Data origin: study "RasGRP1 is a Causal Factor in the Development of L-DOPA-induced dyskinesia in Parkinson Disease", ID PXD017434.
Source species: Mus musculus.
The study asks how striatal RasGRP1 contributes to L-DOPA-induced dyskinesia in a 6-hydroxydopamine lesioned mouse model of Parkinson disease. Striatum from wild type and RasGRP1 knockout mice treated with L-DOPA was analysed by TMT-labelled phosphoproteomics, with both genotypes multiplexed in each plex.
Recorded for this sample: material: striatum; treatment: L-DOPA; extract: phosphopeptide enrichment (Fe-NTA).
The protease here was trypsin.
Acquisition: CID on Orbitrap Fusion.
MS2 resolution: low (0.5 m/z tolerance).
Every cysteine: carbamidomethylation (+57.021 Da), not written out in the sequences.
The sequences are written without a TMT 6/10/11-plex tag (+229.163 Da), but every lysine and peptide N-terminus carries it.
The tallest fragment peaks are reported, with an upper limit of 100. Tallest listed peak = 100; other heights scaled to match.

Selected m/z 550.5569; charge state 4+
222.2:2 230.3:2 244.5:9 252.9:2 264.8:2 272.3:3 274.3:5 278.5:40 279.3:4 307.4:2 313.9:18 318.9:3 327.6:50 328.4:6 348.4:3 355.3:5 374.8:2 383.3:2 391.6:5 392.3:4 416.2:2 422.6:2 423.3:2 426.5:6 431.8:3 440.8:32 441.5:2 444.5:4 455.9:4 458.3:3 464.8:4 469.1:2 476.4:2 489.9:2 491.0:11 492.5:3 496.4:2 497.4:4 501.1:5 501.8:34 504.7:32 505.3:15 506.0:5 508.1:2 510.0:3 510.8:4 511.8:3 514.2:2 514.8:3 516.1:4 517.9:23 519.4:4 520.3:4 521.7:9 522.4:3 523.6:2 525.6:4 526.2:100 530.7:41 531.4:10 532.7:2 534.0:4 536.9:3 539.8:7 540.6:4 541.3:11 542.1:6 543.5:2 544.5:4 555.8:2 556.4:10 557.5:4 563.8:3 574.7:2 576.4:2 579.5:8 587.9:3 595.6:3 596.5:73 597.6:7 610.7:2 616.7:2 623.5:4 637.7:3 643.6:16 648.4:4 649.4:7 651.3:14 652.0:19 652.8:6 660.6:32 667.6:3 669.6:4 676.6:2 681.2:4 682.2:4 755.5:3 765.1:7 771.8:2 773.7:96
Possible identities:
1) TRS(ph)PEQPGTKPPLPR	probable, 90%
Chemical formula: C88[13C]8H162N25[15N]2O29P; Calculated monoisotopic mass: 2198.1978 Da; Backbone bonds with an ion: 6 of 14; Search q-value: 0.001; Species: Mus musculus
Peak assignments:
prec-98^4 526.2
y12^2 773.7
y9^2 596.5
b3^2 or b4-98^2 327.6
b3-98^2 278.5
b6^2 or b7-98^2 504.7
y10^2 660.6
b5^2 or y10^3 440.8
b13^3 643.6
b10^3 541.3
b3-98 556.4
b2^2 244.5
b3-98+i 557.5
y2 272.3